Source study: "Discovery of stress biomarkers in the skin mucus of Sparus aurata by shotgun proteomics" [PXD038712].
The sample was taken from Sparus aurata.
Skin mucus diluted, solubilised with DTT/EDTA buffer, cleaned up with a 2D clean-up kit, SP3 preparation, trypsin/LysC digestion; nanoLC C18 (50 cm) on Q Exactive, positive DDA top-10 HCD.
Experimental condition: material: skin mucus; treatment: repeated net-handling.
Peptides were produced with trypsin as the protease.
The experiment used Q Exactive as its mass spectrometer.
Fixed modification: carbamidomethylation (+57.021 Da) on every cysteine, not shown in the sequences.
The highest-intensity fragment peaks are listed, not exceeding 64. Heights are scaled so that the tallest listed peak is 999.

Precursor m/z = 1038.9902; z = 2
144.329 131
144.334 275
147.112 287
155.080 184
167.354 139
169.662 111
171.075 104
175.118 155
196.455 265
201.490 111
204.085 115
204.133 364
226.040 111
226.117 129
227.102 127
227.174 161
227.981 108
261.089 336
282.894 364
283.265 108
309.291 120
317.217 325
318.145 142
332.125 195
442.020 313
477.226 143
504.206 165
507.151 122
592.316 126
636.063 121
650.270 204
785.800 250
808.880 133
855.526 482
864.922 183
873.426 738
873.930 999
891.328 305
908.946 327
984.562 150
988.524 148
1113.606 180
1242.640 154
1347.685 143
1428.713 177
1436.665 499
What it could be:
- MEAPGYGEEEEPLNTILGK (prob. 99%)
Calculated monoisotopic mass: 2075.9721 Da
Mass error: -3.0 ppm
Explained intensity: 51%
Source protein: DDB1- and CUL4-associated factor 13 (DCAF13, A0A671VT55)
Observed mass: 2075.966 Da
Order not fixed by the main ion series: M1-E2, P4-Y6, G7-E8, P12-I16
Peak annotations: y1 147.11; y2 204.13; y3 317.22; y8 855.53; y9 984.56; y10 1113.61; y11 1242.64; y13 1428.71; y16++ 873.43; y17++ 908.95; b2 261.09; b3 332.13; y16-NH3++ 864.92; internal-APG 226.12; internal-PGY 318.15; internal-PGYGE 504.21; y16++ iso1 873.93